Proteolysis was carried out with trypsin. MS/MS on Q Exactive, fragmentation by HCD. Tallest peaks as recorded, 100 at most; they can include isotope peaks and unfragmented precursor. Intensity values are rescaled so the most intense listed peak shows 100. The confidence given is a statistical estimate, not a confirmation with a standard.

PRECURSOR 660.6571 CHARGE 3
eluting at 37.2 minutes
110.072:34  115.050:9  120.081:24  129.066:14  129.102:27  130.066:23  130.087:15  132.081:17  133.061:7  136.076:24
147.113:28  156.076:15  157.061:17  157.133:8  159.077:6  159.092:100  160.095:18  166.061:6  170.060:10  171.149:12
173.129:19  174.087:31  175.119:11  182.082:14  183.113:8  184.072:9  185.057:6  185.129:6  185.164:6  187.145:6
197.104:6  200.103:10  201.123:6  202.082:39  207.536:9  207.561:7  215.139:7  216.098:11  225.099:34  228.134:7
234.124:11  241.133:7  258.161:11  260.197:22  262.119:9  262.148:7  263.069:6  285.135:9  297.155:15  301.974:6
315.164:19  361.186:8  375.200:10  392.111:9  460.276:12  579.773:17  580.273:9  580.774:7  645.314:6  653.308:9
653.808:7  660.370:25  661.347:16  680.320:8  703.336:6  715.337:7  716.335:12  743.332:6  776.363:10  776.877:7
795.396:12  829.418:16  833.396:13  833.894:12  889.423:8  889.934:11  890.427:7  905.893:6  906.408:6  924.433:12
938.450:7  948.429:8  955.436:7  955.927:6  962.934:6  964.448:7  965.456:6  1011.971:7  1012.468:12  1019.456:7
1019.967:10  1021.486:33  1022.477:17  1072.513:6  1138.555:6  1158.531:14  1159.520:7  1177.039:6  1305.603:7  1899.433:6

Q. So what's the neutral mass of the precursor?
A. The neutral mass is 1978.949 Da, from (m/z − 1.00728) × 3.

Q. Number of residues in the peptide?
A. 19 residues.

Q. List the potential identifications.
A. NSLNFVFHGGSGSTDAEIK, probability 99%

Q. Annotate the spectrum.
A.
mz,ion
110.072,imm H
120.081,imm F
129.102,y1-H2O
130.087,y1-NH3
147.113,y1
174.087,a2
184.072,b2-H2O
185.057,b2-NH3
202.082,b2
260.197,y2
297.155,b3-H2O
315.164,b3
361.186,internal-NFV
375.200,internal-LNF
460.276,y4
579.773,y12(2+)
580.273,y12(2+) 13C
580.774,y12(2+) 13C2
653.308,y13(2+)
653.808,y13(2+) 13C
703.336,b14(2+)
776.363,y15(2+)
833.396,y16(2+)
833.894,y16(2+) 13C
889.423,y9-H2O
889.934,y17(2+)
890.427,y9-H2O 13C
964.448,y10
965.456,y10 13C
1021.486,y11
1158.531,y12
1305.603,y13